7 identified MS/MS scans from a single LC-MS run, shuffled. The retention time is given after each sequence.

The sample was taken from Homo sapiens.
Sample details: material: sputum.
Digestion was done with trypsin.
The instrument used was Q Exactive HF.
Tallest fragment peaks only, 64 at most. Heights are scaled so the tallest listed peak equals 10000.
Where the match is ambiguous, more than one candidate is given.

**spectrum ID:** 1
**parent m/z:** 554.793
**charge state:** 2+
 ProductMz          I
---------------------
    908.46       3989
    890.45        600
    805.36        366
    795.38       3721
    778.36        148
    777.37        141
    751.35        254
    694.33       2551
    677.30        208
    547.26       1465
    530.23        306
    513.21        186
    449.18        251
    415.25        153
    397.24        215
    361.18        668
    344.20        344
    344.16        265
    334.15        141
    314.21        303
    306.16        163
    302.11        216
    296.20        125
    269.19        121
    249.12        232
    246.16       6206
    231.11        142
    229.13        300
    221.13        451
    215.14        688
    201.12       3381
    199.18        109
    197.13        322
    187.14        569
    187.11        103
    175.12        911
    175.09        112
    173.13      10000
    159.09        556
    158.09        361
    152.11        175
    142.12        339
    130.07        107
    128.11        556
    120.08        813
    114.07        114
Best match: SILTFWDAR
Confidence: 99%
Labelled peaks: 175.12 -> y1 | 246.16 -> y2 | 361.18 -> y3 | 547.26 -> y4 | 694.33 -> y5 | 795.38 -> y6 | 908.46 -> y7 | 201.12 -> b2 | 314.21 -> b3 | 415.25 -> b4 | 158.09 -> y1-NH3 | 229.13 -> y2-NH3 | 344.16 -> y3-NH3 | 530.23 -> y4-NH3 | 677.30 -> y5-NH3 | 777.37 -> y6-H2O | 778.36 -> y6-NH3 | 890.45 -> y7-H2O | 296.20 -> b3-H2O | 397.24 -> b4-H2O | 173.13 -> a2 | 187.14 -> int LT-CO | 197.13 -> int LT-H2O | 215.14 -> int LT | 221.13 -> int TF-CO | 231.11 -> int TF-H2O | 249.12 -> int TF | 302.11 -> int WD | 306.16 -> int FW-CO | 334.15 -> int FW | 449.18 -> int FWD | 120.08 -> immonium F | 159.09 -> immonium W
Eluted at 29.6 min

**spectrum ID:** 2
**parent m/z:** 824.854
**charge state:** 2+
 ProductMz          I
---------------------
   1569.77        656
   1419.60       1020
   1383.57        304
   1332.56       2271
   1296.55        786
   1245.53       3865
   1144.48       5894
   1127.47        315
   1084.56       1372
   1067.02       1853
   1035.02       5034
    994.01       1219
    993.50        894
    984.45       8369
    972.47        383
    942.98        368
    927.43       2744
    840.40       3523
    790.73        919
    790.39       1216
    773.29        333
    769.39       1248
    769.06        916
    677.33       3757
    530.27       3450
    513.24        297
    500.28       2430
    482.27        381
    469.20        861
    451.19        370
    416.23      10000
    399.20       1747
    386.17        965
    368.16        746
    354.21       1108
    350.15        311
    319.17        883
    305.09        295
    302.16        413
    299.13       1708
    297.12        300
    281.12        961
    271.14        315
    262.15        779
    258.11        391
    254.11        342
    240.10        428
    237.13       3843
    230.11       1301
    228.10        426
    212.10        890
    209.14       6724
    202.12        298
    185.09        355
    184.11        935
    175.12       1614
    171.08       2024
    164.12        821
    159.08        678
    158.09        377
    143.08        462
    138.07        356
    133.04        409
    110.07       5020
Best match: AGTSSTC[Carbamidomethyl]GSYFNPGSR
Confidence: 99%
Labelled peaks: 175.12 -> y1 | 262.15 -> y2 | 319.17 -> y3 | 416.23 -> y4 | 530.27 -> y5 | 677.33 -> y6 | 840.40 -> y7 | 927.43 -> y8 | 984.45 -> y9 | 1144.48 -> y10 | 1245.53 -> y11 | 1332.56 -> y12 | 1419.60 -> y13 | 230.11 -> b3 | 158.09 -> y1-NH3 | 399.20 -> y4-NH3 | 513.24 -> y5-NH3 | 212.10 -> b3-H2O | 299.13 -> b4-H2O | 386.17 -> b5-H2O | 202.12 -> a3 | 159.08 -> int GT | 305.09 -> int C[Carbamidomethyl]GS | 133.04 -> immonium C(cam)
Eluted at 19.8 min

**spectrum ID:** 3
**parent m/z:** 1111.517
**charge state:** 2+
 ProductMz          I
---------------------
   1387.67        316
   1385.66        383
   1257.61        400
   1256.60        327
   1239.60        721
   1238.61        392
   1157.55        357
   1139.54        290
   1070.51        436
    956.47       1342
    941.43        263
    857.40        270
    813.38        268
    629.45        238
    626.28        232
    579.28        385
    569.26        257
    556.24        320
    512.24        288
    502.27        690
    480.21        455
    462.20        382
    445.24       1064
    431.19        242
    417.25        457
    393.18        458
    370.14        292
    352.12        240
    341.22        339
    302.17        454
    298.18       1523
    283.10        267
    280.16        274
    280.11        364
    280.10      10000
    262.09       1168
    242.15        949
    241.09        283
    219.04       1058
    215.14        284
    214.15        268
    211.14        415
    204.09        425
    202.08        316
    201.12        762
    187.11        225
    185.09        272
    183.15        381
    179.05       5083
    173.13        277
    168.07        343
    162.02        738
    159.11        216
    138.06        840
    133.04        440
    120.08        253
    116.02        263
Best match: SPIFGPEEVNSVEGNSVSITC[Carbamidomethyl]
Confidence: 99%
Labelled peaks: 179.05 -> y1 | 280.10 -> y2 | 393.18 -> y3 | 480.21 -> y4 | 579.28 -> y5 | 185.09 -> b2 | 298.18 -> b3 | 445.24 -> b4 | 502.27 -> b5 | 857.40 -> b8 | 956.47 -> b9 | 1070.51 -> b10 | 1157.55 -> b11 | 1256.60 -> b12 | 1385.66 -> b13 | 262.09 -> y2-H2O | 462.20 -> y4-H2O | 280.16 -> b3-H2O | 1139.54 -> b11-H2O | 1238.61 -> b12-H2O | 1239.60 -> b12-NH3 | 417.25 -> a4 | 159.11 -> int SV-CO | 173.13 -> int SI-CO | 183.15 -> int PI-CO | 187.11 -> int SV | 201.12 -> int SI | 202.08 -> int NS | 211.14 -> int PI | 215.14 -> int IT | 302.17 -> int SIT | 431.19 -> int FGPE | 569.26 -> int PEEVN | 120.08 -> immonium F | 133.04 -> immonium C(cam) | 1257.61 -> b12 isotope
Eluted at 30.4 min

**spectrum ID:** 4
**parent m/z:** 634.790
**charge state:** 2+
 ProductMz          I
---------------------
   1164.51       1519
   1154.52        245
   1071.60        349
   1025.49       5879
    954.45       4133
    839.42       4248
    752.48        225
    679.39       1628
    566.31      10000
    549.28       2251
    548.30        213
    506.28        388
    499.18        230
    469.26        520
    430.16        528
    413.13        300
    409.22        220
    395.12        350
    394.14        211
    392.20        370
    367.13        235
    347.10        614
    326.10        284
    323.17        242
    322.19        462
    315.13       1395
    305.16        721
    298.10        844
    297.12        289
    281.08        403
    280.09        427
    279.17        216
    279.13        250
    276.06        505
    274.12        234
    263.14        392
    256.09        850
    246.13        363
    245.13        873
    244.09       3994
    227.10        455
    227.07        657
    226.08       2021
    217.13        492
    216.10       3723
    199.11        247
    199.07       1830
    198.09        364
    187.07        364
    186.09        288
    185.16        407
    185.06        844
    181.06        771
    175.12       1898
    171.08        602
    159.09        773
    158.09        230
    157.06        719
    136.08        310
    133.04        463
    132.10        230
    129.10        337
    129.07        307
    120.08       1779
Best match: NQ[Deamidated]ADC[Carbamidomethyl]IPFFR
Confidence: 85%
Other possibilities: N[Deamidated]QADC[Carbamidomethyl]IPFFR, 10%
Same sequence; the site is what is uncertain.
Labelled peaks for the leading candidate: 175.12 -> y1 | 322.19 -> y2 | 469.26 -> y3 | 566.31 -> y4 | 679.39 -> y5 | 839.42 -> y6 | 954.45 -> y7 | 1025.49 -> y8 | 1154.52 -> y9 | 244.09 -> b2 | 315.13 -> b3 | 430.16 -> b4 | 158.09 -> y1-NH3 | 305.16 -> y2-NH3 | 548.30 -> y4-H2O | 549.28 -> y4-NH3 | 226.08 -> b2-H2O | 227.07 -> b2-NH3 | 297.12 -> b3-H2O | 298.10 -> b3-NH3 | 413.13 -> b4-NH3 | 216.10 -> a2 | 187.07 -> int AD | 217.13 -> int PF-CO | 245.13 -> int PF | 246.13 -> int C[Carbamidomethyl]I-CO | 274.12 -> int C[Carbamidomethyl]I | 276.06 -> int DC[Carbamidomethyl] | 347.10 -> int ADC[Carbamidomethyl] | 392.20 -> int PFF | 120.08 -> immonium F | 133.04 -> immonium C(cam)
Eluted at 27.4 min

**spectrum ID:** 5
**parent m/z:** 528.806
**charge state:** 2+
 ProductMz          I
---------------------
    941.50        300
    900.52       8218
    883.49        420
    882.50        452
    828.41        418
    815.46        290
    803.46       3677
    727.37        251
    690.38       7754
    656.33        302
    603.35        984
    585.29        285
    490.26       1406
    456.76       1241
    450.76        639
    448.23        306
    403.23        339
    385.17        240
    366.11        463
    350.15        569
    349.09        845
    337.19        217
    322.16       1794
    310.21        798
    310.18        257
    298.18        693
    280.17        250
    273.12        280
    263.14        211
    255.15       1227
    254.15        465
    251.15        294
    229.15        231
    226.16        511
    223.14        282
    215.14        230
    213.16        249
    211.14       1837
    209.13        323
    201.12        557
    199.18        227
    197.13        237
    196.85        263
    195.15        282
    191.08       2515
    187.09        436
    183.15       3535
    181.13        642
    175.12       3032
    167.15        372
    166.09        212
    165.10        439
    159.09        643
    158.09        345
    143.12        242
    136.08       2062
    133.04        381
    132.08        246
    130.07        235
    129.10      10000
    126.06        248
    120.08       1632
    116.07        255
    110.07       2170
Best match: [Carbamidomethyl]-VPISLSIDR
Confidence: 90%
Labelled peaks: 175.12 -> y1 | 403.23 -> y3 | 490.26 -> y4 | 603.35 -> y5 | 690.38 -> y6 | 803.46 -> y7 | 900.52 -> y8 | 450.76 -> y8++ | 254.15 -> b2 | 158.09 -> y1-NH3 | 273.12 -> y2-NH3 | 883.49 -> y8-NH3 | 129.10 -> a1 | 226.16 -> a2 | 183.15 -> int PI-CO | 201.12 -> int IS | 211.14 -> int PI | 280.17 -> int PIS-H2O | 298.18 -> int PIS
Eluted at 24.3 min

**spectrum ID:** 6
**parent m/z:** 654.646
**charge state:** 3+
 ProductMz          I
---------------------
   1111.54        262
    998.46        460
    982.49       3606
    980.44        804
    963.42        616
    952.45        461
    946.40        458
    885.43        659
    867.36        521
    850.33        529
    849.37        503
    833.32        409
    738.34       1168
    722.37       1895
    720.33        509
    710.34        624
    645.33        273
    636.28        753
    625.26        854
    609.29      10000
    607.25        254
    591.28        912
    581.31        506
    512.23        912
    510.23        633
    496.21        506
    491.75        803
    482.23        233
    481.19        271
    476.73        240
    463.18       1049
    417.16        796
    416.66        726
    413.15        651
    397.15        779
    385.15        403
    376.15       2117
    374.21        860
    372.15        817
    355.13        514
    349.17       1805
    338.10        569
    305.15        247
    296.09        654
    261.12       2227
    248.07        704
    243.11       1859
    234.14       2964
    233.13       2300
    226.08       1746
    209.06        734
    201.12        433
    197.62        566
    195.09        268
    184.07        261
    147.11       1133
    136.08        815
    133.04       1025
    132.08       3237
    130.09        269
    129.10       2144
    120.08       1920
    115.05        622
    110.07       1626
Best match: NQEVSDHGLPYLPYDSK
Confidence: 99%
Labelled peaks: 147.11 -> y1 | 234.14 -> y2 | 349.17 -> y3 | 512.23 -> y4 | 609.29 -> y5 | 305.15 -> y5++ | 722.37 -> y6 | 885.43 -> y7 | 982.49 -> y8 | 491.75 -> y8++ | 645.33 -> y11++ | 243.11 -> b2 | 372.15 -> b3 | 867.36 -> b8 | 980.44 -> b9 | 129.10 -> y1-H2O | 130.09 -> y1-NH3 | 591.28 -> y5-H2O | 226.08 -> b2-NH3 | 355.13 -> b3-NH3 | 850.33 -> b8-NH3 | 963.42 -> b9-NH3 | 952.45 -> a9 | 195.09 -> int HG | 233.13 -> int PY-CO | 261.12 -> int PY | 374.21 -> int LPY | 376.15 -> int PYD | 397.15 -> int SDHG | 463.18 -> int PYDS | 110.07 -> immonium H | 136.08 -> immonium Y
Eluted at 23.4 min

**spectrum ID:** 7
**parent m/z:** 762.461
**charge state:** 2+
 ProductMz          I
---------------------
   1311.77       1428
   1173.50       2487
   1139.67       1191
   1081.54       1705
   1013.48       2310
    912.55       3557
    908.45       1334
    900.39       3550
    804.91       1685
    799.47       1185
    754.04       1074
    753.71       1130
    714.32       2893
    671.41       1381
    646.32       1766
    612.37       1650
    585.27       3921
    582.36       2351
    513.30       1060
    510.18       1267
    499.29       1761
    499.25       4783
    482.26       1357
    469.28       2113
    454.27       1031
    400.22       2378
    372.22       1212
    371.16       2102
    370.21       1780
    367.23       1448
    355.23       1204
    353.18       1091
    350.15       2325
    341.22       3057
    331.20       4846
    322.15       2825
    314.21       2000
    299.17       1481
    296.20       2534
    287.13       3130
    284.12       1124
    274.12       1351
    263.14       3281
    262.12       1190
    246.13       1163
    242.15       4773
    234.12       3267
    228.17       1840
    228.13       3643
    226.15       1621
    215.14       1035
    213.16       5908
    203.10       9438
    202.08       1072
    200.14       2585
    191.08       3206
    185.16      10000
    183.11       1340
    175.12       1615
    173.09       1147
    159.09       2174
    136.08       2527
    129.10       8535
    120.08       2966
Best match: VITANILQLQVKPS
Confidence: 99%
Labelled peaks: 203.10 -> y2 | 331.20 -> y3 | 671.41 -> y6 | 799.47 -> y7 | 912.55 -> y8 | 1139.67 -> y10 | 1311.77 -> y12 | 213.16 -> b2 | 314.21 -> b3 | 499.29 -> b5 | 612.37 -> b6 | 296.20 -> b3-H2O | 367.23 -> b4-H2O | 482.26 -> b5-NH3 | 185.16 -> a2 | 287.13 -> int TAN | 299.17 -> int ANI | 341.22 -> int NIL | 355.23 -> int ILQ | 370.21 -> int QLQ | 400.22 -> int ITAN | 469.28 -> int NILQ
Eluted at 27.6 min